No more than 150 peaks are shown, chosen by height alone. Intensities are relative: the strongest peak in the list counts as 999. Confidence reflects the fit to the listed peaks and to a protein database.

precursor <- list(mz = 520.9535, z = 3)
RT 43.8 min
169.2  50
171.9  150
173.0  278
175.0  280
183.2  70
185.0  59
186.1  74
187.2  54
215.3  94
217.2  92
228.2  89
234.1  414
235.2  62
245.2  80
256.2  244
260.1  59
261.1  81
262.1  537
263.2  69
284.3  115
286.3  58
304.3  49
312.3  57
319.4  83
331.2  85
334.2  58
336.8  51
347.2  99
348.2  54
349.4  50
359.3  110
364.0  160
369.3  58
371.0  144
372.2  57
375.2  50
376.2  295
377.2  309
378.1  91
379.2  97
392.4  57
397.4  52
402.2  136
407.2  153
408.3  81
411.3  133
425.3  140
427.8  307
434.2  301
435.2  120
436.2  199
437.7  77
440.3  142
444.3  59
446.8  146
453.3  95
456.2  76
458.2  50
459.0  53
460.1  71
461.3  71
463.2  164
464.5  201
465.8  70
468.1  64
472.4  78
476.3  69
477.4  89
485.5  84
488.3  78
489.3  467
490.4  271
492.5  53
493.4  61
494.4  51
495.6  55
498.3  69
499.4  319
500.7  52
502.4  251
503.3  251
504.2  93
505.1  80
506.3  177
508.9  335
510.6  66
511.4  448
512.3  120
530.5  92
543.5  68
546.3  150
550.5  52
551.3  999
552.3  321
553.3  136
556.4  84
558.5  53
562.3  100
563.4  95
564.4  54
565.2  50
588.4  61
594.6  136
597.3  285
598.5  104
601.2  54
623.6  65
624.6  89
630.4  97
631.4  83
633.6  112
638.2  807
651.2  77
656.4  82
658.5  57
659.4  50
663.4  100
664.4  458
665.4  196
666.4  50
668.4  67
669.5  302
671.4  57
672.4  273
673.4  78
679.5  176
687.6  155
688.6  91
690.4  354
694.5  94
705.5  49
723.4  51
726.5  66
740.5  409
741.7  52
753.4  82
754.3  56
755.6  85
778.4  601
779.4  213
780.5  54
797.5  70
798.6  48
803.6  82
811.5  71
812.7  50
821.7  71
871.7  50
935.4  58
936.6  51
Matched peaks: y(5) = 489.3 | y(6) +G = 546.3 | y(8) +GS = 690.4 | y(9)++ +M = 411.3 | y(10)++ +A = 446.8 | y(13)++ +IGI = 588.4 | b(4) = 499.4 | b(5) +G = 556.4 | b(6) +I = 669.5 | b(7) +A = 740.5 | b(7)++ = 371.0 | b(8)++ +M = 436.2 | b(3)-NH3 = 369.3 | b(14)++ or y(8)-H2O = 672.4 | b(7) M+1 = 741.7
Assignment: K[Carbamidomethyl]AEIGIAMGSGTAVAK, probability 0.45; alternatively KAE[Carbamidomethyl]IGIAMGSGTAVAK, probability 0.20; alternatively [Carbamidomethyl]-KAEIGIAMGSGTAVAK, probability 0.20; alternatively something unlisted, probability 0.15
Neutral mass: 1559.839 Da

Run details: The analysed material came from Mus musculus. Sample details: strain: C57BL/6J; material: soleus muscle; treatment: spaceflight. Digestion was done with trypsin. Data were collected on LTQ Orbitrap Elite. Fragment masses are of low resolution, good to about 0.5 m/z.